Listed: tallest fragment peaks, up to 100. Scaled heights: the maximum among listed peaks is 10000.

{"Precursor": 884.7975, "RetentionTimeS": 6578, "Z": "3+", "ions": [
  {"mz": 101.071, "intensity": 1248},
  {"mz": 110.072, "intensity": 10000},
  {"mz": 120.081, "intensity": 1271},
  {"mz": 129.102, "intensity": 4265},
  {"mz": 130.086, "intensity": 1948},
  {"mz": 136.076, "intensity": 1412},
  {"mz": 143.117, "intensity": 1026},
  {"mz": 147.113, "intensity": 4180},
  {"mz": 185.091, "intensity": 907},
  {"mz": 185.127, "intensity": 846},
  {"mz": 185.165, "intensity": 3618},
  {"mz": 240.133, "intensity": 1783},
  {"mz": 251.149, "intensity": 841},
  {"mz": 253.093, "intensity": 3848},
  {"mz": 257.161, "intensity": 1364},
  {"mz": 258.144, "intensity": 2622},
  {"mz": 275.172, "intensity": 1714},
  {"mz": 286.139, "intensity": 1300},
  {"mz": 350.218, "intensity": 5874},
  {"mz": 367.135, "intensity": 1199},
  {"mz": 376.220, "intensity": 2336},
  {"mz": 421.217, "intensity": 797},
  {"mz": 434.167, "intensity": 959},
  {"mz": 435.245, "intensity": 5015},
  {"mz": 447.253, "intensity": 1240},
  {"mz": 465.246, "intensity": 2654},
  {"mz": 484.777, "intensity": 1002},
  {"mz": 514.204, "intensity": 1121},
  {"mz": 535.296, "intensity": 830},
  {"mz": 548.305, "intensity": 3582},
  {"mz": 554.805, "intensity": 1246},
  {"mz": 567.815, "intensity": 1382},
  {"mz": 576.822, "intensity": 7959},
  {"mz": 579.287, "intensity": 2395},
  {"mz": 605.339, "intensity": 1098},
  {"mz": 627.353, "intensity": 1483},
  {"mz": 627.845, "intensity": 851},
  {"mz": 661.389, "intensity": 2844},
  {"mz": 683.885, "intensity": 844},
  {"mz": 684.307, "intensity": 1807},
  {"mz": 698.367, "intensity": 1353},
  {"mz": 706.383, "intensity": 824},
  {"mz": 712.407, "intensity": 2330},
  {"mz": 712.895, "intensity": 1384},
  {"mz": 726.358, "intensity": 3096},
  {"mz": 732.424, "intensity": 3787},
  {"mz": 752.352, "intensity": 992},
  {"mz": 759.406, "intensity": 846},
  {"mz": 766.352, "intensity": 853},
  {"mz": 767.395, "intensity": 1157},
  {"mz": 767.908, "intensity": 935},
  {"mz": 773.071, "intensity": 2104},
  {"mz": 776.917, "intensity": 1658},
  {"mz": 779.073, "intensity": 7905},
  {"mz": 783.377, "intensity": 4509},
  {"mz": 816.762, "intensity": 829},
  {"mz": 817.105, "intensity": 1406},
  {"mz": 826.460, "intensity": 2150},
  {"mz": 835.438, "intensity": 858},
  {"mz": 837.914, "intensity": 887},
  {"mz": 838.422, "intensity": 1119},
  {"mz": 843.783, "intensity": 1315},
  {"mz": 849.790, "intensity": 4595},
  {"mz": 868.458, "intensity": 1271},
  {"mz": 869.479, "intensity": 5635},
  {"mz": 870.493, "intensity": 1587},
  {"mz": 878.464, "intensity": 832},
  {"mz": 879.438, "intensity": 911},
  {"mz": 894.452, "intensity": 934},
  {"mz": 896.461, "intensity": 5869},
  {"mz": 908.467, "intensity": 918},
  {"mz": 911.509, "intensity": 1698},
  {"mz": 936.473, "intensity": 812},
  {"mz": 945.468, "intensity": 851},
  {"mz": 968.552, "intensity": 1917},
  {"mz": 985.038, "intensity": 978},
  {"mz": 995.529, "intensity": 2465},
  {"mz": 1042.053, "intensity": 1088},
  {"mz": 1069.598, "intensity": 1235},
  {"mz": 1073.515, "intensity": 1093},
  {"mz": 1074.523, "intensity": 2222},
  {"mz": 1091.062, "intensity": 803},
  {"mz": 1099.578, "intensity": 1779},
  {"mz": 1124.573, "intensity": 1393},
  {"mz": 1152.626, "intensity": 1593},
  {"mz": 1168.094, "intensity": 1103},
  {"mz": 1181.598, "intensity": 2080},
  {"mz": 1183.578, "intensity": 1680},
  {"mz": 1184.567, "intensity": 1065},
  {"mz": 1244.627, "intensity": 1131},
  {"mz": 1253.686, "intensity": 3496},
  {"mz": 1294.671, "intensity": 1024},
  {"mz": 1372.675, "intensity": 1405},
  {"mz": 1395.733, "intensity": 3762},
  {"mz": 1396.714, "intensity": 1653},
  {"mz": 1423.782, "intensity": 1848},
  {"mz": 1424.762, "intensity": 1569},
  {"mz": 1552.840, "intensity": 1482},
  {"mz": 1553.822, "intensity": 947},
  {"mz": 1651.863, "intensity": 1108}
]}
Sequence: no reliable match
Precursor neutral mass: 2651.371 Da

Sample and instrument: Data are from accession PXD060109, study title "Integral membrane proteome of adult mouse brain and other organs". Biological source: Mus musculus. Sample details: genotype: wild type; material: bladder; extract: integral membrane fraction (carbonate-extracted); time: adult. Peptides were produced with trypsin as the protease.